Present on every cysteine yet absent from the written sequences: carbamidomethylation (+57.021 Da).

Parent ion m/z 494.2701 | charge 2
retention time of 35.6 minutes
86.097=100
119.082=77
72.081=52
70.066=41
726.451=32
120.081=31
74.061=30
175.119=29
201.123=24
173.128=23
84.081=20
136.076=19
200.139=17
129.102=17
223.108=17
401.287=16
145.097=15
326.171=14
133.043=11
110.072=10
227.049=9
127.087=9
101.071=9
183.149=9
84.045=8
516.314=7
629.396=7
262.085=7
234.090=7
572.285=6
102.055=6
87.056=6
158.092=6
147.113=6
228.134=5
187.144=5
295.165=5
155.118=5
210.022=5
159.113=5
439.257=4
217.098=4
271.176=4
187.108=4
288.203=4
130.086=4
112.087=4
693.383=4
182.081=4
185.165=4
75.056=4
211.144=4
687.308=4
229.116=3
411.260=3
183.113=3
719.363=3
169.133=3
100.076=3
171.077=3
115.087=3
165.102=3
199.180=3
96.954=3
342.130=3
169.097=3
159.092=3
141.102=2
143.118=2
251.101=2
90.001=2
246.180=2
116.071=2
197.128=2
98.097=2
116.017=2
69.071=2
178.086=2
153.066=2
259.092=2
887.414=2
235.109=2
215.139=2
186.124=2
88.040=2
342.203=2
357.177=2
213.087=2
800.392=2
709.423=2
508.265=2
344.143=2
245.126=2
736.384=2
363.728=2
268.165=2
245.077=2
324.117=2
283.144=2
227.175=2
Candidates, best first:
1. TCPLDIIR | secure
PTMs: only the fixed ones
Chemical formula: C42H74N12O13S
Error: +3.8 ppm
Intensity explained: 37%
Cleavages seen: 6 of 7
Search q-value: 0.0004
Neutral mass: 986.526 Da
Stretches of unproven order: T1-C2
Peak labels:
70.066	Imm-P
74.061	a1
86.097	Imm-L/I
88.040	Imm-D
112.087	Imm-R-NH3
133.043	Imm-C(cam)
158.092	y1-NH3
175.119	y1
234.090	a2
262.085	b2
271.176	y2-NH3
288.203	y2
326.171	internal-PLD
342.203	internal-LDI
363.728	y6++
401.287	y3
439.257	internal-PLDI
516.314	y4
629.396	y5
709.423	y6-NH3
726.451	y6

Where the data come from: The proteins were cleaved with trypsin. Peptides were fragmented with HCD.